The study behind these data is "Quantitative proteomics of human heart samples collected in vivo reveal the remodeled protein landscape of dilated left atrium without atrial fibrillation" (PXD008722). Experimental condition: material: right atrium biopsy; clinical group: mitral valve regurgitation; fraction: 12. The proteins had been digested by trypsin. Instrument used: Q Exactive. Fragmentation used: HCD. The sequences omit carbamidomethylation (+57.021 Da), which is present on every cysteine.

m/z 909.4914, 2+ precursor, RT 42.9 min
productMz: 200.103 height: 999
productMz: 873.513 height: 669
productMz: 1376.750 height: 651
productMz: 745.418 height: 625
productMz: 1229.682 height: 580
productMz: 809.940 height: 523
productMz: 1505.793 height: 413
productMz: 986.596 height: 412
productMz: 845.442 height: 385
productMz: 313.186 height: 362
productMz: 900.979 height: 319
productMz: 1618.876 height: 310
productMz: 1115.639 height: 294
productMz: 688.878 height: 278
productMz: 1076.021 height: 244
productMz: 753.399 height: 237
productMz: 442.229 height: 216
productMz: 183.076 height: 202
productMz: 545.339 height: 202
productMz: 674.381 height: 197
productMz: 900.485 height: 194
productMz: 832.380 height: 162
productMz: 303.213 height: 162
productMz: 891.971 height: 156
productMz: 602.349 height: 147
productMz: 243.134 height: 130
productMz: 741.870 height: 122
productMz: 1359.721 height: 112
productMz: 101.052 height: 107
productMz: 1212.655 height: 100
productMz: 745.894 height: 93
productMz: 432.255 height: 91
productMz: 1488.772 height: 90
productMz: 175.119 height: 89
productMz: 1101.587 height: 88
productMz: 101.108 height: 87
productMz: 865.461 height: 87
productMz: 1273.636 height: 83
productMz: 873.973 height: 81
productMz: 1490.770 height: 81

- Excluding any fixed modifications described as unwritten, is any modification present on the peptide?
  Yes, modified as follows: deamidation on Q7.

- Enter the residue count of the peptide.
  15 residues.

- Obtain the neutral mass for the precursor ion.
  In daltons, 1816.968, from (m/z − 1.00728) × 2.

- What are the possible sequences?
  - AQLEFNQ[+0.9840]IKAEIERK	almost certain, 99%

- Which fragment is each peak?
  101.108 immonium K | 183.076 b_2-17 | 200.103 b_2 | 243.134 int. LE | 303.213 y_2 | 313.186 b_3 | 432.255 y_3 | 442.229 b_4 | 545.339 y_4 | 674.381 y_5 | 688.878 y_11(2+) | 745.418 y_6 | 753.399 y_12(2+) | 809.940 y_13(2+) | 832.380 b_7 | 865.461 y_14-17(2+) | 873.513 y_7 | 873.973 y_14(2+) | 900.485 prec-18(2+) | 900.979 prec-17(2+) | 986.596 y_8 | 1115.639 y_9 | 1212.655 y_10-17 | 1229.682 y_10 | 1273.636 b_11 | 1359.721 y_11-17 | 1376.750 y_11 | 1488.772 y_12-17 | 1505.793 y_12 | 1618.876 y_13

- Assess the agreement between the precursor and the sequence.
  The error is 0.0 ppm, given a calculated m/z of 909.4914.

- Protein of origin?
  Myosin-6 (MYH6, P13533), residues 1563 to 1577 (shared; other genes: 1).